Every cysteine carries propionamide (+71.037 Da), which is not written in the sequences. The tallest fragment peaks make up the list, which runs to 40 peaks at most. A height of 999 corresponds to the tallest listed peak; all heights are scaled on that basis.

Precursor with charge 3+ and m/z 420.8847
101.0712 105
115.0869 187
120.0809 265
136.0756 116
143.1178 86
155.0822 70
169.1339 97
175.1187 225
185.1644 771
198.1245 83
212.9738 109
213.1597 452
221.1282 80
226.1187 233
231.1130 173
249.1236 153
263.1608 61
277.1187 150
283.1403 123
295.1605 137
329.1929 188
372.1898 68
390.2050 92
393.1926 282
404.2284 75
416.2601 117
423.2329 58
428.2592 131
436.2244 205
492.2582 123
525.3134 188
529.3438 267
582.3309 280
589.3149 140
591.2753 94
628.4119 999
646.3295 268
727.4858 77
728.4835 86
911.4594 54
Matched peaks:
175.1187,y1
393.1926,y3
492.2582,y4
589.3149,y5
295.1605,y5++
646.3295,y6
436.2244,y8++
277.1187,b2
390.2050,b3
329.1929,y3-CH4SO
428.2592,y4-CH4SO
525.3134,y5-CH4SO
263.1608,y5-CH4SO++
404.2284,y8-CH4SO++
372.1898,b3-H2O
249.1236,a2
283.1403,internal PQG
101.0712,imm. Q
120.0809,imm. F
Candidate: EFLPQGPVAM[Oxidation]R
Confidence: confident
Could also be: none found
Formula: C56H89N15O16S
Matched intensity: 40%
Bond coverage: 7 of 10
Protein match: AU RNA binding methylglutaconyl-CoA hydratase (AUH, A0AAA9S6Z7)
Residues: 277-287
Precursor neutral mass: 1259.632 Da

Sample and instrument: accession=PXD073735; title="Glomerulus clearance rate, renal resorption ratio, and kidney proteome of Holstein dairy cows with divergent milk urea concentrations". The biological source of the sample is Bos taurus. Sample conditions: strain: German Holstein; material: kidney cortex and medulla; medium: total mixed ration, 15% crude protein. Peptides were produced with trypsin as the protease. The data come from Q Exactive HF.